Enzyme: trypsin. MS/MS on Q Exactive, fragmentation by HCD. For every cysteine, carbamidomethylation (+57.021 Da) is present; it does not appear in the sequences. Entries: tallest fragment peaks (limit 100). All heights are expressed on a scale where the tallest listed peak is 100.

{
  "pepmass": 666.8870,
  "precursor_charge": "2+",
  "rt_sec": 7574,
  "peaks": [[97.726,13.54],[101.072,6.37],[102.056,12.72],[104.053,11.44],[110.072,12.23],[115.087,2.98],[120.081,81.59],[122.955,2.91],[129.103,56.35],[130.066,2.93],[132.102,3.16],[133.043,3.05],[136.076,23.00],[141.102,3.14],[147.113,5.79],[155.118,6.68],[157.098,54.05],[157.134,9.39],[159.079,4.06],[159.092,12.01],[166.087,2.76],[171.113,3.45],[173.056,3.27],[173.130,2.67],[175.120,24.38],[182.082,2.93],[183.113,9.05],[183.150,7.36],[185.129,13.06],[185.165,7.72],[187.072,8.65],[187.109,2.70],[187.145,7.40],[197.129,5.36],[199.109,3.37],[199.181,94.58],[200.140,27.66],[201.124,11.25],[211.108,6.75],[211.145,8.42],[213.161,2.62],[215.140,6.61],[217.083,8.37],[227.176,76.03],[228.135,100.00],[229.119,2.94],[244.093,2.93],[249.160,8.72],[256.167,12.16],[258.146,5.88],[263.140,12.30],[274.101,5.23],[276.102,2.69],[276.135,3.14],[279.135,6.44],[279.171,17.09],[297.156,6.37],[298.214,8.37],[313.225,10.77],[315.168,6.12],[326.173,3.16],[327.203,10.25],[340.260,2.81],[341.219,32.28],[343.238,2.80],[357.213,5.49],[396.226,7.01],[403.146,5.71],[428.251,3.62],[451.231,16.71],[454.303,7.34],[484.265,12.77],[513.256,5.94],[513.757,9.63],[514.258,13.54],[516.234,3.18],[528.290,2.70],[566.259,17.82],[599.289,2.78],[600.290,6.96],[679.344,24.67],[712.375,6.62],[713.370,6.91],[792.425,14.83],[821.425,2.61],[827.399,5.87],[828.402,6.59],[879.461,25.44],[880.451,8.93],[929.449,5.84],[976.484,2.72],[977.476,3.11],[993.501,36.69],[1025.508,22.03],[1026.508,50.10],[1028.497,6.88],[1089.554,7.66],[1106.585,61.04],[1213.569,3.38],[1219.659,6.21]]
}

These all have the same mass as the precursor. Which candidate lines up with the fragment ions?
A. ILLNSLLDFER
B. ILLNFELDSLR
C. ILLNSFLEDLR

A - ILLNSLLDFER. Matched fragment ions of the b and y series: 12 for A, 8 for B and 9 for C.

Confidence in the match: very high
Fragment ions:
imm E	102.056
imm F	120.081
y1	175.120
a2	199.181
b2	227.176
internal LNS-H2O	297.156
internal LNS	315.168
b3	340.260
internal LLN	341.219
internal LLNS	428.251
y3	451.231
b4	454.303
y4	566.259
y5	679.344
y6	792.425
y7	879.461
y8-NH3	976.484
y8	993.501
y9-NH3	1089.554
y9	1106.585
y10	1219.659